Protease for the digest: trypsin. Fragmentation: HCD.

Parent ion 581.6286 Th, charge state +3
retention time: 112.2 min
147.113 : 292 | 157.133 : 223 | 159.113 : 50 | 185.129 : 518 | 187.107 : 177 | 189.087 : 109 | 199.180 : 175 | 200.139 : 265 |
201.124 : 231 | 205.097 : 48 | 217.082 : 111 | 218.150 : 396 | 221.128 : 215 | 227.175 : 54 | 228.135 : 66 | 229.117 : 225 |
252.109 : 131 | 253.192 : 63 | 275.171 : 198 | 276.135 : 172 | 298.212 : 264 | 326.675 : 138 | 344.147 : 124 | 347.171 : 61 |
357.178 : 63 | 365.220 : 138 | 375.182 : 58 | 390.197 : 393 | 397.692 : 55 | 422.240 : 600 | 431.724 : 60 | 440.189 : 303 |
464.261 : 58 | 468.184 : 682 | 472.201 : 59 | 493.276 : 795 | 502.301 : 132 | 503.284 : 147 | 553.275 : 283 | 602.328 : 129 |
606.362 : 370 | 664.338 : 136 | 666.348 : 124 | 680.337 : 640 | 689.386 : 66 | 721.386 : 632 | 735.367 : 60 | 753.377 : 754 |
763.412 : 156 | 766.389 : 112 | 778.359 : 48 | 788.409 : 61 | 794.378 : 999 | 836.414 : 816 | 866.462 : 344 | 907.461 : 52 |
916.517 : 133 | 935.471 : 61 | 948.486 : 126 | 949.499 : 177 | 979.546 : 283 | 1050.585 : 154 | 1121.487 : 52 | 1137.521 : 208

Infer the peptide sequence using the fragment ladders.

The precursor m/z of 581.6286 at charge 3+ translates to a neutral mass of 1741.864 Da.

We read the y series from the C-terminus, starting from water plus a proton (19.018):
y1 147.113: +128.095 = K
y2 218.150: +71.037 = A
y3 365.220: +147.070 = F
y4 422.240: +57.020 = G
y5 493.276: +71.036 = A
y6 606.362: +113.086 = L/I
y7 721.386: +115.024 = D
y8 836.414: +115.028 = D
y9 949.499: +113.085 = L/I
How far from the last y ion to MH+? 793.37 = a stretch that the mass alone does not identify

b-ion series, N-terminus onward, starting at 1.007 (a proton):
b2 217.082: +216.075 = a mass that would fit D + T, or E + S
b4 468.184: +251.102 = a mass that would fit H + N
b6 680.337: +212.153 = a mass that would fit L/I + V
b7 794.378: +114.041 = N
b8 907.461: +113.083 = L/I
b10 1137.521: +230.060 = a mass that would fit D + D

These steps get as far as [216.075 Da][251.102 Da][212.153 Da]NLDDLAGFAK, leaving the gaps open. Leu and Ile weigh the same, so both are written L.

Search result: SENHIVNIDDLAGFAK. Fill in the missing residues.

216.075 Da is SE, whose residues add up to 216.075.
251.102 Da is NH, whose residues add up to 251.102.
212.153 Da is IV, whose residues add up to 212.152.
Its calculated mass is 1741.864 Da, and the precursor gives 1741.864.

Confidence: secure
Matched peaks: 147.113: y(1), 189.087: a(2), 200.139: y(2)-H2O, 201.124: y(2)-NH3, 205.097: internal GF, 217.082: b(2), 218.150: y(2), 228.135: internal NI, 229.117: internal ID, 252.109: internal NH, 276.135: internal AGF, 344.147: internal IDD, 347.171: internal AGFA, 357.178: internal DLAG, 365.220: y(3), 397.692: b(7)(2+), 422.240: y(4), 440.189: a(4), 464.261: internal NHIV, 468.184: b(4), 493.276: y(5), 606.362: y(6), 680.337: b(6), 721.386: y(7), 766.389: a(7), 794.378: b(7), 836.414: y(8), 907.461: b(8), 949.499: y(9), 1137.521: b(10)
Likely co-fragmented peptide: IALISYIDGAK (2+), giving 185.129: b(2), 275.171: y(3), 298.212: b(3), 390.197: y(4), 503.284: y(5), 666.348: y(6), 753.377: y(7), 866.462: y(8), 979.546: y(9), 1050.585: y(10)